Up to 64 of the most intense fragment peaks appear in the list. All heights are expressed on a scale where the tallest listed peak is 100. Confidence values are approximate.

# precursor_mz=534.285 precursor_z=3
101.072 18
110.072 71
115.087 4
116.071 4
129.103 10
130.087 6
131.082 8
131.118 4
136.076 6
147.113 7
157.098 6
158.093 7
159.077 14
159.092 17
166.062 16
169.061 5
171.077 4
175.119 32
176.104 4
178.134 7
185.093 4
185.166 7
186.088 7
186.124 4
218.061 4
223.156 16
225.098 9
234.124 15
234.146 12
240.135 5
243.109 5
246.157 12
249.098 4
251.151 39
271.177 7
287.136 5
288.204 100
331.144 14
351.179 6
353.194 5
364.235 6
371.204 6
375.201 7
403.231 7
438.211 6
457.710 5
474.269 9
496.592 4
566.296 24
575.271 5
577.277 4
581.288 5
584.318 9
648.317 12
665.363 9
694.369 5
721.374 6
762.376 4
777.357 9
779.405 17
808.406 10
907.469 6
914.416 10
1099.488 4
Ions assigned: 147.113 [y1+ +K] | 234.146 [y2+ +S] | 371.204 [y3+ +H] | 584.318 [y6+ +GGV] | 721.374 [y7+ +H] | 808.406 [y8+ +S] | 907.469 [y9+ +V] | 496.592 [y14+++] | 251.151 [b2+ +LH] | 364.235 [b3+ +L] | 581.288 [b5+ +C[Carbamidomethyl]G] | 694.369 [b6+ +L] | 566.296 [b11++] | 129.103 [y1-H2O+] | 130.087 [y1-NH3+] | 353.194 [y3-H2O+] | 223.156 [a2+] | 331.144 [internal LC[Carbamidomethyl]G] | 351.179 [internal HGGV] | 110.072 [imm H]
Match: LHLC[Carbamidomethyl]GLVSHGGVHSK (confidence 99%)
Modified residues: carbamidomethylation on C4; Intensity explained: 37%; Bond coverage: 12 of 14; Protein: 2,3-bisphosphoglycerate-independent phosphoglycerate mutase (emp-6, Q7S5B2); Precursor neutral mass: 1599.833 Da; Residues whose order the peaks leave open: C4-G5

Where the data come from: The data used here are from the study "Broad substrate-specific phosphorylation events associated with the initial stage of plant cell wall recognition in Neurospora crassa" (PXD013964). Taxonomy: Neurospora crassa. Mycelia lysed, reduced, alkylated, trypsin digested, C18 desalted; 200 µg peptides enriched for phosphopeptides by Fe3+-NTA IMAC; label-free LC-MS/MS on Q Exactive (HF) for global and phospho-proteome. Experimental condition: strain: FGSC 2489; genotype: wild type; medium: Vogel's salts, pre-grown on 2% sucrose; treatment: cellobiose; dose: 0.5%; time: 2 minute. Enzymatic digestion was performed using trypsin.